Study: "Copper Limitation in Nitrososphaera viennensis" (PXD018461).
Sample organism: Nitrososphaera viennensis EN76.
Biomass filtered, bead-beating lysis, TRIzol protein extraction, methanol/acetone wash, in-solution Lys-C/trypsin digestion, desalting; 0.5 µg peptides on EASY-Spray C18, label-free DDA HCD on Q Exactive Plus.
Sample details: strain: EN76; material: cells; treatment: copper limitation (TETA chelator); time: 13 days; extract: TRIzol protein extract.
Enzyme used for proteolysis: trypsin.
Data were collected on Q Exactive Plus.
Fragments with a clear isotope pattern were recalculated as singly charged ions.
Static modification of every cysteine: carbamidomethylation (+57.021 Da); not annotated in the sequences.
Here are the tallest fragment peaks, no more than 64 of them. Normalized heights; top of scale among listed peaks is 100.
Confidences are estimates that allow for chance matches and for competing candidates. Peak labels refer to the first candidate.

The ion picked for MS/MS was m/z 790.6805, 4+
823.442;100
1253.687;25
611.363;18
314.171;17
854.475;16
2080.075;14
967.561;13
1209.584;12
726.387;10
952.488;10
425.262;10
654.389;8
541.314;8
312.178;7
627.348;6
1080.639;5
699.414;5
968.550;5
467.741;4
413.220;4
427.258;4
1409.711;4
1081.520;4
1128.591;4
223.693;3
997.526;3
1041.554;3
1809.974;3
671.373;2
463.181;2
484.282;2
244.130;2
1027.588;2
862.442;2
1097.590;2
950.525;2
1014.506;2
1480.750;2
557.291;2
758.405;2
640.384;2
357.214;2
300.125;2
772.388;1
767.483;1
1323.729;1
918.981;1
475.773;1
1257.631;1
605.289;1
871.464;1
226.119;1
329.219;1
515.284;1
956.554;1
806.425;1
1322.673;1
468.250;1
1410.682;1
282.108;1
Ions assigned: 312.178 y2 +HR, 425.262 y3 +L, 611.363 y5 +SV, 726.387 y6 +D, 823.442 y7 +P, 952.488 y8 +E, 1081.520 y9 +E, 1209.584 y11 +GA, 605.289 y11^2, 1322.673 y12 +I, 1409.711 y13 +S, 1480.750 y14 +A, 862.442 y16^2 +DK, 918.981 y17^2 +I, 2080.075 y20 +SGV, 314.171 b3 +DVV, 427.258 b4 +I, 854.475 b8, 967.561 b9 +L, 484.282 b9^2, 1080.639 b10 +I, 806.425 y7-NH3, 467.741 y8-H2O^2, 950.525 b9-NH3, 475.773 b9-NH3^2, 244.130 internal DK, 357.214 internal IDK
Possible identities:
  DVVIKNGQLISGVIDKASIGAEEPDSVLHR - 0.99
Elemental formula: C137H231N39O46
Calculated monoisotopic mass: 3158.6935 Da
Mass error: -0.2 ppm
Bond coverage: 18 of 29
Source protein: Multifunctional fusion protein (rpoA, A0A060HJ87)
Location: 635-664
Organism: Nitrososphaera viennensis
Residues the ladder does not order: D1-V3, K5-Q8, S11-V13, D15-K16, G20-A21, S26-V27, H29-R30